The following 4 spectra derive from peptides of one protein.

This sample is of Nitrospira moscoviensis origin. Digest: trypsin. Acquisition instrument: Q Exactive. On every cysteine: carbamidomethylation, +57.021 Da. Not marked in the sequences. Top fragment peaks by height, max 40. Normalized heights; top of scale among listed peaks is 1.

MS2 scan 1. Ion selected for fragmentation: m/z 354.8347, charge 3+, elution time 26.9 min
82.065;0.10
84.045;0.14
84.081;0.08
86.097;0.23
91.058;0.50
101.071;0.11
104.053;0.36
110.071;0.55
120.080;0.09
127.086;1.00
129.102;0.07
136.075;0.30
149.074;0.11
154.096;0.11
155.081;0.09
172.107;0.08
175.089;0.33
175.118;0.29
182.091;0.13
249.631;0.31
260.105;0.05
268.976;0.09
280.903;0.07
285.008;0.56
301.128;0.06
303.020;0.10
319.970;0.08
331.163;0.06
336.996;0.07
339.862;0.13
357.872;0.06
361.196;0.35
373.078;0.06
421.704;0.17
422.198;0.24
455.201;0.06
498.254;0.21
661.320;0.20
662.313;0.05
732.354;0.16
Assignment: AMQAYHWR (99%)
Peak labels: 110.07 = immonium H; 104.05 = immonium M; 361.20 = y2+; 175.09 = a2+; 249.63 = y3++; 136.08 = immonium Y; 175.12 = y1+; 422.20 = y6-NH3++; 498.25 = y3+; 661.32 = y4+; 732.35 = y5+; 84.05 = immonium Q-NH3; 101.07 = immonium Q; 301.13 = internal YH; 331.16 = y4++; 260.11 = internal MQ

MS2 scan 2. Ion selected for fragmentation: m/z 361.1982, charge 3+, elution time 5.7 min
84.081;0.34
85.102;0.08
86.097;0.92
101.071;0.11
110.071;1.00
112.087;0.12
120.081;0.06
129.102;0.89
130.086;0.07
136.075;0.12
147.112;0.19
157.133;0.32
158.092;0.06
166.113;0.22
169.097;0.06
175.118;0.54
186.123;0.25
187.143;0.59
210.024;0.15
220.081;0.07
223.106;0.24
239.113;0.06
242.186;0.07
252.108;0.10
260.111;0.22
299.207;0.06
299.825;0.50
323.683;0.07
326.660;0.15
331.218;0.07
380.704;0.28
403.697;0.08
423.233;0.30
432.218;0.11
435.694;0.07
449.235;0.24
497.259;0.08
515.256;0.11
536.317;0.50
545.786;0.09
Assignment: ALHNLSDRR (99%)
Peak labels: 110.07 = immonium H; 86.10 = immonium L/I; 175.12 = y1+; 299.83 = y7+++; 157.13 = a2+; 380.70 = y6++; 449.24 = y7++; 166.11 = y2++; 112.09 = immonium R-NH3; 497.26 = y8-NH3++; 331.22 = y2+; 323.68 = y5++; 158.09 = y1-NH3+

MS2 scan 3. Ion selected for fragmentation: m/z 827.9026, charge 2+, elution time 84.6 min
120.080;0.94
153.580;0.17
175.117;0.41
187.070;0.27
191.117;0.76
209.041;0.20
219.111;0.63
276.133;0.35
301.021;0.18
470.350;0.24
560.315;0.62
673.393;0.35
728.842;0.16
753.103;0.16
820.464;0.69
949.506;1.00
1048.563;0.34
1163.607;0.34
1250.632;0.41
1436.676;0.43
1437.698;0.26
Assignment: AFGESDVEFLSQVAR (99%)
Peak labels: 949.51 = y8+; 120.08 = immonium F; 191.12 = a2+; 820.46 = y7+; 219.11 = b2+; 560.32 = y5+; 1436.68 = y13+; 175.12 = y1+; 1250.63 = y11+; 673.39 = y6+; 276.13 = b3+; 1048.56 = y9+; 1163.61 = y10+; 187.07 = internal GE

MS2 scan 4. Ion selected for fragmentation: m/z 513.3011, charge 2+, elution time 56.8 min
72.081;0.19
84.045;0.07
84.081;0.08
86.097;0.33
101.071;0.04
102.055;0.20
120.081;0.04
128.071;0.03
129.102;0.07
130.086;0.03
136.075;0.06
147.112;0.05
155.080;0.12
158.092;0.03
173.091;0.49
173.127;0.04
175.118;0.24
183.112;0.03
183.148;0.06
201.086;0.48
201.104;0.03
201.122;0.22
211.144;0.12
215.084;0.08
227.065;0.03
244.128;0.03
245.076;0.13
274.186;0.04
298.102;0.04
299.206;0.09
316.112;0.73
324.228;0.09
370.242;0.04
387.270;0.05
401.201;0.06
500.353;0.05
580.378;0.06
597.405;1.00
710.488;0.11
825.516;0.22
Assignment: AEDIPLLVR (99%)
Peak labels: 597.41 = y5+; 316.11 = b3+; 173.09 = a2+; 201.09 = b2+; 86.10 = immonium L/I; 175.12 = y1+; 825.52 = y7+; 102.06 = immonium E; 72.08 = immonium V; 245.08 = internal ED; 211.14 = internal IP; 710.49 = y6+; 324.23 = internal IPL; 299.21 = y5++; 84.05 = immonium E-H2O; 580.38 = y5-NH3+; 183.15 = internal IP-CO; 387.27 = y3+; 500.35 = y4+; 370.24 = y3-NH3+; 298.10 = b3-H2O+; 274.19 = y2+; 227.07 = internal ED-H2O; 158.09 = y1-NH3+

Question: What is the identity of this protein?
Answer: Sigma-54 dependent transcriptional regulator (NITMOv2_0015, A0A0K2G6I8).

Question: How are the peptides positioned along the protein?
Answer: AFGESDVEFLSQVAR (175-189), ALHNLSDRR (449-457), AEDIPLLVR (584-592), AMQAYHWR (616-623).

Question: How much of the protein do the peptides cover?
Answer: 6% of the protein: 41 of 718 residues.